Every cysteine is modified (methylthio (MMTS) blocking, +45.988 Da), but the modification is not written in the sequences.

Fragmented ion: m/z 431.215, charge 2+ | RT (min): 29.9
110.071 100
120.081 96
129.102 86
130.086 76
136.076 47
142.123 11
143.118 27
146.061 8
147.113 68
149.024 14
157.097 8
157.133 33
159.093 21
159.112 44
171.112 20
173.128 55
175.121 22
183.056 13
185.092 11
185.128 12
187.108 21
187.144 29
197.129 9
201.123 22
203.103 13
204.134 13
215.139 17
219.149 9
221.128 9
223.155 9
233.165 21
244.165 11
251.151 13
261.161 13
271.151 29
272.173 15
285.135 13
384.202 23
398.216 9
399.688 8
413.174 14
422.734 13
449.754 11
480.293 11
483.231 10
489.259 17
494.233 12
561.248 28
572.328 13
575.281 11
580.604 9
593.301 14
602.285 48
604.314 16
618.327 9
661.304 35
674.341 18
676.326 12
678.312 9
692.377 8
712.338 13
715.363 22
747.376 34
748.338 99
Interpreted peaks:
* 159.093 = immonium W
* 173.128 = a2
* 175.121 = y1
* 201.123 = b2
* 489.259 = y3
* 661.304 = y5
* 748.338 = y6
Candidates:
#1 ISGDWQR [0.90]
Modified residues: none | Formula: C37H56N12O12 | Explained intensity: 17% | Bonds covered: 4 of 6 | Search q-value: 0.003 | Protein: Leucine-rich PPR motif-containing protein, mitochondrial (Lrpprc, Q5SGE0) | Measured neutral mass: 860.415 Da

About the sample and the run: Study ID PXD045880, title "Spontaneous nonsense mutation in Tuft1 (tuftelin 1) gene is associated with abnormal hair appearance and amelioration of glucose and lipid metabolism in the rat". Sample organism: Rattus norvegicus. Conditions of this sample: strain: BXH6 recombinant inbred; material: liver; genotype: Tuft1 nonsense mutant. Peptides were generated by digestion with trypsin. MS/MS on Orbitrap Exploris 480, fragmentation by HCD.